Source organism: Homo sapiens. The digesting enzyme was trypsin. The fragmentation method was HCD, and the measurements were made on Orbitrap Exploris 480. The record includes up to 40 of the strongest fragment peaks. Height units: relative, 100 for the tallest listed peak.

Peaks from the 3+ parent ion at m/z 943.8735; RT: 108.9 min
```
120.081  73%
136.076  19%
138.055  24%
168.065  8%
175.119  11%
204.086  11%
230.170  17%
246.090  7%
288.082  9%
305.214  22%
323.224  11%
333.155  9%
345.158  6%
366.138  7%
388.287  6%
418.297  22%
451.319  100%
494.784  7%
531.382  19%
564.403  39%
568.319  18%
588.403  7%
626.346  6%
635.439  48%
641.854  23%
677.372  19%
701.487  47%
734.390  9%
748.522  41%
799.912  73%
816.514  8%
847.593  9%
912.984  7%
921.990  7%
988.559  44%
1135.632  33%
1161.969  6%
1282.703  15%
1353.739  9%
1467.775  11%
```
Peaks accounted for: 451.319 = y1 | 120.081 = Imm-F | 635.439 = y3 | 701.487 = b4 | 988.559 = b7 | 748.522 = y4 | 564.403 = y2 | 1135.632 = b8 | 305.214 = cleaved tag | 418.297 = b1 | 531.382 = b2 | 1282.703 = b9 | 1467.775 = b11 | 333.155 = internal FAN | 1353.739 = b10 | 847.593 = y5 | 288.082 = internal N[+0.9840]GD | 816.514 = b5 | 246.090 = internal NM | 588.403 = b3 | 345.158 = internal NMV
Sequence: [+304.2071]-IIGIN[+0.9840]GDFFANMVVDAVLAIK[+304.2071]
How sure: confident, 99%
Competing matches: none close
Elemental formula: C119[13C]14H215N25[15N]4O35S
Theoretical neutral mass: 2828.6007 Da
Share of listed intensity explained: 67%
Observed mass: 2828.599 Da
Residues the ladder does not order: G6-D7, M12-A16